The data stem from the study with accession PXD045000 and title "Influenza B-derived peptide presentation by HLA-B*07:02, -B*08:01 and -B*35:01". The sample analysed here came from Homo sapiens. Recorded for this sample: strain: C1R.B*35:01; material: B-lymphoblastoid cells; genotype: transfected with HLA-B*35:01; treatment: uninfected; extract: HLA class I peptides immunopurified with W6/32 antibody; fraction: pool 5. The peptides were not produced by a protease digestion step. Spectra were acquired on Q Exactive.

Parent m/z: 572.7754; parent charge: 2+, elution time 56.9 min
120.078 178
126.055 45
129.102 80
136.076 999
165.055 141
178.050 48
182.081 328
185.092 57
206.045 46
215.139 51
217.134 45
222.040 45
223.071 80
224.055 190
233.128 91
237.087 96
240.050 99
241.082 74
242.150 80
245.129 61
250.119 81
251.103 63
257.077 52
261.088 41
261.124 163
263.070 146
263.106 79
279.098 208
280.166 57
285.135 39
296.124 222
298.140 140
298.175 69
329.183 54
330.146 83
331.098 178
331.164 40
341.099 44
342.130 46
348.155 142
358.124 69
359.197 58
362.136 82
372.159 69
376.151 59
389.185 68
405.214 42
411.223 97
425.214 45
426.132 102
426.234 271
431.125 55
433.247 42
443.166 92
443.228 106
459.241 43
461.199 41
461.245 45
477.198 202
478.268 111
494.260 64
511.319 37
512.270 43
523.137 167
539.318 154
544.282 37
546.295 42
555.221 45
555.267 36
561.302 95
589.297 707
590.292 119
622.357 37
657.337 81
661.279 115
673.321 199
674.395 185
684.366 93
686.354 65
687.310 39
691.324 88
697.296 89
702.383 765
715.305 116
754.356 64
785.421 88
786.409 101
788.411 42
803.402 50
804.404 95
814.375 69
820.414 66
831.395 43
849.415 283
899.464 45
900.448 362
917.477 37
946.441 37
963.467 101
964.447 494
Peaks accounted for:
136.076 → immonium Y
182.081 → y1+
185.092 → PS internal
233.128 → a2+
242.150 → IQ internal
261.124 → b2+
279.098 → y2-NH3+
280.166 → PSI-H2O internal
296.124 → y2+
298.175 → PSI internal
329.183 → SIQ internal
330.146 → b3-H2O+
348.155 → b3+
389.185 → QIM[Oxidation] internal
426.132 → y3-NH3+
426.234 → PSIQ internal
433.247 → a4+
443.228 → b4-H2O+
461.245 → b4+
539.318 → PSIQI internal
561.302 → a5+
589.297 → b5+
684.366 → b6-H2O+
686.354 → PSIQIM[Oxidation] internal
702.383 → b6+
785.421 → b7-CH4SO+
849.415 → b7+
899.464 → b8-CH4SO+
917.477 → y8-CH4SO+
946.441 → b8-NH3+
963.467 → b8+
964.447 → y8-NH3+
Candidate peptides:
#1 YPSIQIM[Oxidation]NY | confident, 98%
Chemical formula: C52H77N11O16S
Explained intensity: 52%
Bonds covered: 7 of 8
From protein: Proto-oncogene c-Rel (REL, Q04864)
Position in protein: 47-55
Measured neutral mass: 1143.536 Da
Order taken from the database: Y1-P2